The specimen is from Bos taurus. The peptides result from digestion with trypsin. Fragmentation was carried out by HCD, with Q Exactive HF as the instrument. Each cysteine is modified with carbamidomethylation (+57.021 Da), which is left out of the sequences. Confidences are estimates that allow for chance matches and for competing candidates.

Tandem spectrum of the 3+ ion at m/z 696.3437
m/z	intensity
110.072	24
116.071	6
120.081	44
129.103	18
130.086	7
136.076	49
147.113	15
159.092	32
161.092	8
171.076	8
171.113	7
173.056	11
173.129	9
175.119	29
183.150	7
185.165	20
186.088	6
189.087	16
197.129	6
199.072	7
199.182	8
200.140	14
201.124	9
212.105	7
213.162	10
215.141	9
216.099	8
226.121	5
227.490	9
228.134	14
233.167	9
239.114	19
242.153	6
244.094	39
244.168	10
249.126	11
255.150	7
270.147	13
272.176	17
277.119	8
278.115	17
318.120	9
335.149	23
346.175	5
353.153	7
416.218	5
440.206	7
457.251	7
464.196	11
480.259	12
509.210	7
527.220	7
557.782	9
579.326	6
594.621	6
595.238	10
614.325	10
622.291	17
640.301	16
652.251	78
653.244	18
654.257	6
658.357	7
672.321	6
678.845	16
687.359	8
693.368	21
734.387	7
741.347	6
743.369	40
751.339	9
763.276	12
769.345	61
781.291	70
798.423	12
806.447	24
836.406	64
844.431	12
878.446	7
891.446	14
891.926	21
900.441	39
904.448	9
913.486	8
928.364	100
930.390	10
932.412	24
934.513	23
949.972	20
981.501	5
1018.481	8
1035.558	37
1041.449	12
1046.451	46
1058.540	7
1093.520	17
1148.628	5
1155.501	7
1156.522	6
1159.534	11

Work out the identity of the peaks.
y1+ at 175.119, y2+ at 272.176, y7+ at 798.423, y9++ at 557.782, y10++ at 614.325, y11++ at 678.845, y12++ at 743.369, y14++ at 900.441, y15++ at 949.972, b2+ at 189.087, b4+ at 416.218, b13++ at 836.406, y2-NH3+ at 255.150, y14-H2O++ at 891.446, y14-NH3++ at 891.926, b2-H2O+ at 171.076, b3-H2O+ at 270.147, a2+ at 161.092, W immonium at 159.092

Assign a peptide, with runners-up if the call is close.
STVQWEELCRPWVSGPR
Confidence in the match: firm

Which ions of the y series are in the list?
y1, y2, y7, y9, y10, y11, y12, y14 and y15.